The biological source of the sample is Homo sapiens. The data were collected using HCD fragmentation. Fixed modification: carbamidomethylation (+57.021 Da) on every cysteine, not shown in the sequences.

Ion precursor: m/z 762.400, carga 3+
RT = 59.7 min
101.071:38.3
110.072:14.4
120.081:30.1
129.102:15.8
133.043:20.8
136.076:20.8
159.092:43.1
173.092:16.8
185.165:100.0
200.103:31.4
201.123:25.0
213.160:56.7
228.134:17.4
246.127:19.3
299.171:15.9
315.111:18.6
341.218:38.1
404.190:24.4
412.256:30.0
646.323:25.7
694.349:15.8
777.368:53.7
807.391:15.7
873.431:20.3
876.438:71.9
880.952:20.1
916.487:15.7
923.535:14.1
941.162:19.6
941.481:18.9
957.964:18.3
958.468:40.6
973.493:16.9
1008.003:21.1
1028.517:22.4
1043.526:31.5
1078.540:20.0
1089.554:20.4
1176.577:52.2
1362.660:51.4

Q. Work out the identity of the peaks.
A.
m/z 404.19: y3
m/z 646.32: y5
m/z 777.37: y6
m/z 876.44: y7
m/z 1089.55: y9
m/z 1176.58: y10
m/z 1362.66: y11
m/z 213.16: b2
m/z 341.22: b3
m/z 412.26: b4
m/z 923.54: b9
m/z 958.47: y8-NH3
m/z 1028.52: y18-NH3(2+)
m/z 185.17: a2
m/z 200.10: internal QA
m/z 228.13: internal VQ
m/z 299.17: internal VQA
m/z 101.07: Q immonium
m/z 159.09: W immonium

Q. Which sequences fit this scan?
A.
1. IVQALNANVWSNVVMKNDRN	high, 99%

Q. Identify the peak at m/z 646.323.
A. m/z 646.323 is labelled y5, which refers to the last 5 residues (KNDRN), charge 1+.

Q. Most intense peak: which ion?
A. Assignment for m/z 185.165: a2, i.e. the first 2 residues (IV), charge 1+, minus CO.

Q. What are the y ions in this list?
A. y3, y5, y6, y7, y9, y10 and y11.

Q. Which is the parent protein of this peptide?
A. Alpha- and gamma-adaptin-binding protein p34 (AAGAB, Q6PD74), residues 162 to 181.